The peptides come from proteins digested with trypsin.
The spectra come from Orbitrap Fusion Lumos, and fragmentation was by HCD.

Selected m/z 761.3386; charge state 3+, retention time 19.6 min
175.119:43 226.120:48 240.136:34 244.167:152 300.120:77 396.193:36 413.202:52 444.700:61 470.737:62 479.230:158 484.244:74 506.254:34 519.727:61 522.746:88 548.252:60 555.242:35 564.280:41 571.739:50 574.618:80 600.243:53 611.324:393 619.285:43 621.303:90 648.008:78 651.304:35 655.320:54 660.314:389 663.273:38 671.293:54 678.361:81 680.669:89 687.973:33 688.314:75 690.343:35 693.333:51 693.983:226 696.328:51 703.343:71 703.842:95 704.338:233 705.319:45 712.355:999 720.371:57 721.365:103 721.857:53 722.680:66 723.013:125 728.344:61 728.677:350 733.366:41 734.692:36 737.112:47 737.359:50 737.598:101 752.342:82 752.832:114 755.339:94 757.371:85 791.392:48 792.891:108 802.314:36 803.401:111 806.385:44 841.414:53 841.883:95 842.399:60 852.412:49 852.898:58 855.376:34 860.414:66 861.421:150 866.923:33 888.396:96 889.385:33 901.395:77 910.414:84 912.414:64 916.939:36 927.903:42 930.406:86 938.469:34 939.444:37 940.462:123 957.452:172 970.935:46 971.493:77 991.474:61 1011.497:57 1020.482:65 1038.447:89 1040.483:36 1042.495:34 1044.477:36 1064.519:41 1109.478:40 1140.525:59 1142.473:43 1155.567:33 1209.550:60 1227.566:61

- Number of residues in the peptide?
  21 amino acid residues.

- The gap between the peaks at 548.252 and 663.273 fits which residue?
  The observed gap, 115.021, agrees with the residue mass of aspartate (D), 115.027.

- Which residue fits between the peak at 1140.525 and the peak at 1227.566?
  Spacing 87.041 -> serine (S), residue mass 87.032.

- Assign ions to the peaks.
    244.167 y2
  300.120 b3
  396.193 y7^2+
  479.230 y9-H3PO4^2+
  522.746 y10-H3PO4^2+
  548.252 y5
  571.739 y10^2+
  600.243 b5
  619.285 y11-H2O^2+
  663.273 y6
  671.293 b6
  693.983 y19^3+
  705.319 y13^2+
  728.677 prec-H3PO4^3+
  755.339 prec-H2O^3+
  757.371 y15-H3PO4^2+
  791.392 y7
  792.891 y16-H3PO4^2+
  841.883 y16^2+
  855.376 b8-H2O
  860.414 y8-H3PO4
  861.421 y17-H3PO4^2+
  901.395 y17-H2O^2+
  910.414 y17^2+
  930.406 b9
  957.452 y9-H3PO4
  970.935 b19-H3PO4^2+
  991.474 y19-H3PO4^2+
  1040.483 y19^2+
  1044.477 y10-H3PO4
  1140.525 b11
  1142.473 y10
  1209.550 b12-H2O
  1227.566 b12

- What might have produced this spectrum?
  1. SDPYHATTGPLSPS[+79.9663]KDC[+57.0215]GSPK [0.98]